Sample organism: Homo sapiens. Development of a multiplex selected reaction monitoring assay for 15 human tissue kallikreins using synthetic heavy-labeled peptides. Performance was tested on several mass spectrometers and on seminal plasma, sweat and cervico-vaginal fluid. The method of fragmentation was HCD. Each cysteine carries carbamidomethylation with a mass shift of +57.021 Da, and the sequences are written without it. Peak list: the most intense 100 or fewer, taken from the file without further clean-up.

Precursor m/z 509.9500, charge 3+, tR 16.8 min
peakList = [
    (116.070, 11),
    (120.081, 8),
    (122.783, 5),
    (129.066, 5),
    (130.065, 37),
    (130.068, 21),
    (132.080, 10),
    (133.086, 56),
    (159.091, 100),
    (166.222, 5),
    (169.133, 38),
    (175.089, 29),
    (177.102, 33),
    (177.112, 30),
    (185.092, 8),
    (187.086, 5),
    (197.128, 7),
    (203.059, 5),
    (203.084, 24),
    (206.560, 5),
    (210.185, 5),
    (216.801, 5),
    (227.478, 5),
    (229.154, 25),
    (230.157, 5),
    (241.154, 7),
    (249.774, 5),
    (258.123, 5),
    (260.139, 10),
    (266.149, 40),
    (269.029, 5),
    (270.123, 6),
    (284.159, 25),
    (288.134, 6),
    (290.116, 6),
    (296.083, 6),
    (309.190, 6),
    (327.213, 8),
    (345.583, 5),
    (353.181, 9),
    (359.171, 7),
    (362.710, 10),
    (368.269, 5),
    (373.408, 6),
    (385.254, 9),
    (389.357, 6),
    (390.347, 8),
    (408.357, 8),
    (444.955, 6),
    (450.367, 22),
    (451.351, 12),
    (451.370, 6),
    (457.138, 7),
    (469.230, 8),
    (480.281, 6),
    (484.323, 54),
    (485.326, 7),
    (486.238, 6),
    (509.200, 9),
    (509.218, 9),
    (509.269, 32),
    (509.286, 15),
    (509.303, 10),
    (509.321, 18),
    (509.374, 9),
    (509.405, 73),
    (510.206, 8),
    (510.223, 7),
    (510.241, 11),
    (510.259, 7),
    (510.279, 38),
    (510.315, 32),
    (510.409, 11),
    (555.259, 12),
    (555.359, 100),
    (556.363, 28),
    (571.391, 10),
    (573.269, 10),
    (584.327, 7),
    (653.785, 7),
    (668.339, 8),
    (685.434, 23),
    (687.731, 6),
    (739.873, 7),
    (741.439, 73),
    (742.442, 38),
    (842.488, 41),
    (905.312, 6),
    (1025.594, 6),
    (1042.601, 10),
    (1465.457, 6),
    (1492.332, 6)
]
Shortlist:
* MASPVSITWAVRPL - 0.99
Elemental formula: C70H114N18O18S
Monoisotopic mass: 1526.8279 Da
Precursor mass error: +0.2 ppm
Matched intensity: 50%
Backbone bonds with an ion: 10 of 13
Taxon: Homo sapiens
Precursor neutral mass: 1526.828 Da
Order taken from the database: M1-A2, P4-V5, P13-L14
Peak labels:
ion	m/z
y2	229.15
y3	385.25
y4	484.32
y5	555.36
y6	741.44
y7	842.49
y9	1042.60
b2	203.08
b3	290.12
b5	486.24
b6	573.27
y6-NH3²⁺	362.71
b6-H2O	555.26
b7-H2O	668.34
a2	175.09
int PV-CO	169.13
int SP	185.09
int PV	197.13
int WA	258.12
int TW-CO	260.14
int SPV-H2O	266.15
int TW-H2O	270.12
int SPV	284.16
int TW	288.13
int AVR	327.21
int TWA	359.17
immonium W	159.09
y2 M+1	230.16
y4 M+1	485.33
y5 M+1	556.36
y6 M+1	742.44